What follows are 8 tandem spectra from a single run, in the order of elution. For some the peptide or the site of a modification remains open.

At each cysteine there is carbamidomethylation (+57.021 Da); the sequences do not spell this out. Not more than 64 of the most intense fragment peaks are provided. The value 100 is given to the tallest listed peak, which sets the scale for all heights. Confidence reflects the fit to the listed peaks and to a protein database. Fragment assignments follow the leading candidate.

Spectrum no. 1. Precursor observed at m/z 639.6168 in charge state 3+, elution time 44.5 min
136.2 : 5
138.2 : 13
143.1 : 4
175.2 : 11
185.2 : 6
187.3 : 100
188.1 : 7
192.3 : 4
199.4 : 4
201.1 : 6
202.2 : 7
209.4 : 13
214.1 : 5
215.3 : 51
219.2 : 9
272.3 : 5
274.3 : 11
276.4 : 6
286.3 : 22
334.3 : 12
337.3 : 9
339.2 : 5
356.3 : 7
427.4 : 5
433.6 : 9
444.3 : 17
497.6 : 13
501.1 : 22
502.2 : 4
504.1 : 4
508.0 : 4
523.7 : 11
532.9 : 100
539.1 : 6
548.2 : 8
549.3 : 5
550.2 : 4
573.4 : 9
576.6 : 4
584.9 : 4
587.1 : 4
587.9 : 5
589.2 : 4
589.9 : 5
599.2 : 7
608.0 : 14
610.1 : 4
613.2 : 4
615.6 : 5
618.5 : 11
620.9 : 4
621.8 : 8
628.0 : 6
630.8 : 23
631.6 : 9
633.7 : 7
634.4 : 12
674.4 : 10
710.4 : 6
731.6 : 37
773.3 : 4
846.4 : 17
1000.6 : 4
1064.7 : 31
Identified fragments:
imm. Y 136.2
y1+ 175.2
b2+ 209.4
y2-H2O+ 272.3
b3+ 337.3
y3+ 427.4
y6++ 444.3
ID: AHQLVMEGYNWCHDR via the M+1 peak
Estimated probability: 0.30

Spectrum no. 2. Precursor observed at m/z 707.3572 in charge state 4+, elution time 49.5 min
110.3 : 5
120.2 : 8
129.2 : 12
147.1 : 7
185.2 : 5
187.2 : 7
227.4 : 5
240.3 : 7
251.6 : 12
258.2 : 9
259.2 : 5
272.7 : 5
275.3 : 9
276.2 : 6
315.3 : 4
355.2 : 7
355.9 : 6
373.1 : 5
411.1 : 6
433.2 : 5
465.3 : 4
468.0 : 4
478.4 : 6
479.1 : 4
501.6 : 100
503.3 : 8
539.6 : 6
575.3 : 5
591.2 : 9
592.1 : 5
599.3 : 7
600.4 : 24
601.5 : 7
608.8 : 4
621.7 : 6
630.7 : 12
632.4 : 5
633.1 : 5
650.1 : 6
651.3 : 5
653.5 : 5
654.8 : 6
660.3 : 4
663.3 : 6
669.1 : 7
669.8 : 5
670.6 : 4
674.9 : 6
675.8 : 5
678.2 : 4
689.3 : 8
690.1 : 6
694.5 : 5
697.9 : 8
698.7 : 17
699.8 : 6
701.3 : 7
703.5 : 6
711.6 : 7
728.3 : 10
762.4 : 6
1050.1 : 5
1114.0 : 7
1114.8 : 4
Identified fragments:
y1-H2O+ 129.2
y1+ 147.1
y4++ 251.6
y2-NH3+ 258.2
y2+ 275.3
b5+ 478.4
y4+ 501.6
b6+ 591.2
y5+ 600.4
y5+ M+1 601.5
y19+++ 697.9
y6+ 728.3
ID: LGHGLLSGEYSKPALESGDGEQVPEQK via the M+1 peak
Estimated probability: 0.90

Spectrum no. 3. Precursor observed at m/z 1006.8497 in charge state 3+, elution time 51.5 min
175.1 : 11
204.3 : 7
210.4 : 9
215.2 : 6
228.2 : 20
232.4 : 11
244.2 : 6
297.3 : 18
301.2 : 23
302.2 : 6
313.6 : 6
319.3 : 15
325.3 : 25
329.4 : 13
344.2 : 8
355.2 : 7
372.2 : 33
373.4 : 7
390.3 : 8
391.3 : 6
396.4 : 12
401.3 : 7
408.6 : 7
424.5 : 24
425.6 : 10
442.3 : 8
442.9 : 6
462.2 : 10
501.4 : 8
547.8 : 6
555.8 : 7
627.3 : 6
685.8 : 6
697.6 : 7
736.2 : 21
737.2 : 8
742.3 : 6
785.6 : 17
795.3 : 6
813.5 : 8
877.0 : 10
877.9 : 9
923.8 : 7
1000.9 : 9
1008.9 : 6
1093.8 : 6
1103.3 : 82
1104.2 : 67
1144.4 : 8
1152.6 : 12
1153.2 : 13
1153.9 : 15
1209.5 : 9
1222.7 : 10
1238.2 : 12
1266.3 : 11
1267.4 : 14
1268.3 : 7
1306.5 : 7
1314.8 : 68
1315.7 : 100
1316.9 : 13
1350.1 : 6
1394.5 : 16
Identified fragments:
y1+ 175.1
a2+ 204.3
b2+ 232.4
b3+ 319.3
y3-H2O+ 355.2
b4-H2O+ 372.2
b4+ 390.3
y14++ or a9+ 785.6
b9+ 813.5
y8+ 923.8
prec-H2O+++ 1000.9
y20++ 1103.3
y21++ 1152.6
y22++ 1209.5
y24++ 1266.3
y25++ 1314.8
ID: ACSAPGGLVPSEKPPTMSQAQPSIPRPTR via the M+1 peak
Estimated probability: 0.85

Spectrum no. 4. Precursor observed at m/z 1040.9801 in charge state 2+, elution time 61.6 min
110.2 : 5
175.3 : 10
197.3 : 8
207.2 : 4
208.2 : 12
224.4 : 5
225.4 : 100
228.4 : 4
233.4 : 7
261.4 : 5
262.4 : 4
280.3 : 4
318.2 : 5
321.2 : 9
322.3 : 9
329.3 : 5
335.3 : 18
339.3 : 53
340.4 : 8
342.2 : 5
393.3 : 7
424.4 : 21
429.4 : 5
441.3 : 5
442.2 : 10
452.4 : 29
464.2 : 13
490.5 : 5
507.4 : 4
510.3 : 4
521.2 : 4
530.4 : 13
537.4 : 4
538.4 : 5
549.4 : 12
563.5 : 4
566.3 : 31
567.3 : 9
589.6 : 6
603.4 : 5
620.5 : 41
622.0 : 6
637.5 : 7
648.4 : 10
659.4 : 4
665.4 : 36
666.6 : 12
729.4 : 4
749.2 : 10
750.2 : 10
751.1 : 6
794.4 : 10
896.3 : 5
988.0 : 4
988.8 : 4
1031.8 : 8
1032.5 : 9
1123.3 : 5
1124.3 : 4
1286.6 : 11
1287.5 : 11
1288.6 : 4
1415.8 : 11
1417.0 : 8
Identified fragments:
imm. H 110.2
y1+ 175.3
a2+ 197.3
b2-H2O+ 207.2
b2-NH3+ 208.2
b2+ 225.4
y2-NH3+ 318.2
b3-H2O+ 321.2
y2+ 335.3
b3+ 339.3
a4+ 424.4
b4+ 452.4
y3+ 464.2
a5+ 538.4
b5-NH3+ 549.4
y4+ 563.5
b5+ 566.3
b5+ M+1 567.3
y5-NH3+ 603.4
y5+ 620.5
a6+ 637.5
b6-NH3+ 648.4
b6+ 665.4
b11++ 666.6
y12-H2O++ or y6+ 749.2
b7+ 794.4
prec-H2O++ 1031.8
y10+ 1286.6
y10+ M+1 1287.5
y11+ 1415.8
y11+ M+1 1417.0
ID: SHNLNVEYNIFEGVECR via the M+1 peak
Estimated probability: 0.70
Other possibilities: SHNLNVEYN(+0.98)IFEGVECR, probability 0.20
A deamidated peptide is hard to tell from a heavier isotope of the unmodified one.

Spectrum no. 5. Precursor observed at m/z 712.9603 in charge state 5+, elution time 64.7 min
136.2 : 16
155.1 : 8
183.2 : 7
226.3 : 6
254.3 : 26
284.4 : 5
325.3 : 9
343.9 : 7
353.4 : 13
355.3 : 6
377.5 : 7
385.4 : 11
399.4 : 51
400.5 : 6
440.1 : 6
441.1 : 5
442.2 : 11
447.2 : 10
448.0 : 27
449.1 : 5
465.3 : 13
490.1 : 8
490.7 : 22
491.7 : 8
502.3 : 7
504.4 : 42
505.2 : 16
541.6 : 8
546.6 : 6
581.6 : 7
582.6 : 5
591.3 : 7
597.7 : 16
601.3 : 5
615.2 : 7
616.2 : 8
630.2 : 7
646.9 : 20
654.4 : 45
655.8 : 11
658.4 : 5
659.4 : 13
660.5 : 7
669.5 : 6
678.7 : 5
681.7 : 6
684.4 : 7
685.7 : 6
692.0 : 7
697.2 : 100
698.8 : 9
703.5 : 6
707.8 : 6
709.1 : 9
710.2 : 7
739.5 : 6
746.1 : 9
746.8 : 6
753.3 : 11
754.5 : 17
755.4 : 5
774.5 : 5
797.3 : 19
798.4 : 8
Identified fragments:
imm. Y 136.2
y3+ 355.3
b6++ 399.4
y4+ 442.2
b7++ 448.0
b8++ 504.4
b11++ or y19+++ 646.9
y6+ 654.4
y14++ 697.2
prec-H2O^5 709.1
y7+ 753.3
b6+ 797.3
b6+ M+1 798.4
ID: RPHDYQPLPGMSENPSVYVPGVVSTVVPDSAHK via the M+1 peak
Estimated probability: 0.75
Other possibilities: RPHDYQPLPGMSEN(+0.98)PSVYVPGVVSTVVPDSAHK, probability 0.10
A deamidated peptide is hard to tell from a heavier isotope of the unmodified one.

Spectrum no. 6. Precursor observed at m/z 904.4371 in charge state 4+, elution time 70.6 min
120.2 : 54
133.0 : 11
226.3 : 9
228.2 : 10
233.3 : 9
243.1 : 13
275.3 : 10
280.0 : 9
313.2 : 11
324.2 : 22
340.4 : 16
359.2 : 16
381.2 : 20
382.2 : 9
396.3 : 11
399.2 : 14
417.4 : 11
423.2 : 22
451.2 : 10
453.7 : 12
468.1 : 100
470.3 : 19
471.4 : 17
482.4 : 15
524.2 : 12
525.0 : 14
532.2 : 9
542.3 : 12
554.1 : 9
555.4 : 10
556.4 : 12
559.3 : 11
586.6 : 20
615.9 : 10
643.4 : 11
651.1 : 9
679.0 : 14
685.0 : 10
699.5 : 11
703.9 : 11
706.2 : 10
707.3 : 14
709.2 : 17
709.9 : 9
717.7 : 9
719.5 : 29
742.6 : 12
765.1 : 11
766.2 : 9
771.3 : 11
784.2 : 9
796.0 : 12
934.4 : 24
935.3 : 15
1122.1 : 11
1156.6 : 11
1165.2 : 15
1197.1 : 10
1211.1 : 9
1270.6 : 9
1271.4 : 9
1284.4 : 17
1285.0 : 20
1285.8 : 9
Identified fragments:
imm. F 120.2
b3+ 324.2
y3+ 381.2
b4+ 423.2
y8++ 468.1
y4+ 482.4
b10++ or y9++ 524.2
b6+ 643.4
y8+ 934.4
y8+ M+1 935.3
y23++ or b24++ 1284.4
ID: EGHVYGFGLSNYHQLGTPGTGSCFIPQNLTSFK via the M+1 peak
Estimated probability: 0.35
Other possibilities: EGHVYGFGLSN(+0.98)YHQLGTPGTGSCFIPQNLTSFK, probability 0.25; EGHVYGFGLSNYHQ(+0.98)LGTPGTGSCFIPQNLTSFK, probability 0.15

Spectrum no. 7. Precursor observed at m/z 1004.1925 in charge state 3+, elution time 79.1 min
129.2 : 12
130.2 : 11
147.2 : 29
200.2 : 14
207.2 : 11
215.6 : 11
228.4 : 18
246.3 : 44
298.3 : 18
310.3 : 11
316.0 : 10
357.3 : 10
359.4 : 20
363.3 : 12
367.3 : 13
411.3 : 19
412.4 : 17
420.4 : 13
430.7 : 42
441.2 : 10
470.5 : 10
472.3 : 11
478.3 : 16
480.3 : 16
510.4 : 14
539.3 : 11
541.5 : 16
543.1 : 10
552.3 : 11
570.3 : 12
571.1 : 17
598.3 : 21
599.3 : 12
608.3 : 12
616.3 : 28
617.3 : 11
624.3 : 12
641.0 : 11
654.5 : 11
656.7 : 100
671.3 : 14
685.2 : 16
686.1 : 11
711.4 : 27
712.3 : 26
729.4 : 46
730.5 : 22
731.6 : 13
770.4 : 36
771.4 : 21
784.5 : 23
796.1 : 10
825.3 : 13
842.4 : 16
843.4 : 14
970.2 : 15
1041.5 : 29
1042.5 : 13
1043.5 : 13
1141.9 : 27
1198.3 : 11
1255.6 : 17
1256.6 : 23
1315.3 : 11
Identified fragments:
y1+ 147.2
y2+ 246.3
y3+ 359.4
b3+ 363.3
b6-H2O+ 598.3
b6+ 616.3
b6+ M+1 617.3
y6+ 656.7
b7-H2O+ 711.4
b7+ 729.4
b7+ M+1 730.5
y7+ 770.4
y7+ M+1 771.4
b8+ 842.4
y10+ 1041.5
y10+ M+1 1042.5
y12+ 1255.6
ID: SFQGPVLIGSAQGGVNIEDVAAENPEAIVK via the M+1 peak
Estimated probability: 0.70
Other possibilities: SFQGPVLIGSAQGGVN(+0.98)IEDVAAENPEAIVK, probability 0.10; SFQGPVLIGSAQ(+0.98)GGVNIEDVAAENPEAIVK, probability 0.05

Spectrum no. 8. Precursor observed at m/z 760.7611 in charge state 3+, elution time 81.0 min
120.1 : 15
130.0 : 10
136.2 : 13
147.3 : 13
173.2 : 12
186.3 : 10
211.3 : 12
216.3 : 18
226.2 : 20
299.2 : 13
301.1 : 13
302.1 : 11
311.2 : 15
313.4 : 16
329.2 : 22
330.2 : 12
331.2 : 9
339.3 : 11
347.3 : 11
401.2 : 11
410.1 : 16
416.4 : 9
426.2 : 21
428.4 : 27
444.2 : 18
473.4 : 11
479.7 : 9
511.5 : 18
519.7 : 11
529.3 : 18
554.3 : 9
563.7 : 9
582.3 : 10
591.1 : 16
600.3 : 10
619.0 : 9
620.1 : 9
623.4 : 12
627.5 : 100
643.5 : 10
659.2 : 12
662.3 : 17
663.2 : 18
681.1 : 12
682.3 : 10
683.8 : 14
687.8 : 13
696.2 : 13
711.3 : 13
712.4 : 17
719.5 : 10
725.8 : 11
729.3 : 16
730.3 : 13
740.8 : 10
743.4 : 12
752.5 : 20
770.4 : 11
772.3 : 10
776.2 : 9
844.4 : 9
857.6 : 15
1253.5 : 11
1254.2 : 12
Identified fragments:
y1+ 147.3
b2+ 216.3
b3-H2O+ 311.2
b3+ 329.2
b4+ 428.4
y4+ 473.4
b5+ 529.3
y6+ 643.5
y13++ 662.3
b13++ 683.8
b7-NH3+ 712.4
b7+ 729.3
y7+ 772.3
y15++ 776.2
ID: NTLVTEAVQAPQLAAEAVNVIK via the M+1 peak
Estimated probability: 0.40
Other possibilities: NTLVTEAVQAPQ(+0.98)LAAEAVNVIK, probability 0.40
A deamidated peptide is hard to tell from a heavier isotope of the unmodified one.

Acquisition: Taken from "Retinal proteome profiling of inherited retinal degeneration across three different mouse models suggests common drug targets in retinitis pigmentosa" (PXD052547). Sample organism: Mus musculus. The study profiles the retinal proteome of three inherited retinal degeneration mouse models (rd10, RhoP23H/WT and Rpe65 knockout) against age- and sex-matched wild-type mice to find shared disease pathways and drug targets in retinitis pigmentosa. Cohorts were raised at two institutions and measured in three facilities with data-dependent or data-independent acquisition. The runs here are P23H heterozygous retinas from one data-dependent acquisition cohort. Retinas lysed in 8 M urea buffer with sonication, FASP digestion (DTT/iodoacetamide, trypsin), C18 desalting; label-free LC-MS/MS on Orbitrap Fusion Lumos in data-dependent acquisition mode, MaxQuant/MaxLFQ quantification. Conditions of this sample: material: retina; genotype: RhoP23H/WT heterozygous; health: retinitis pigmentosa model (autosomal dominant). Protease for the digest: trypsin. Spectra were acquired by HCD fragmentation; the instrument was Orbitrap Fusion Lumos. MS2 resolution: low (0.5 m/z tolerance).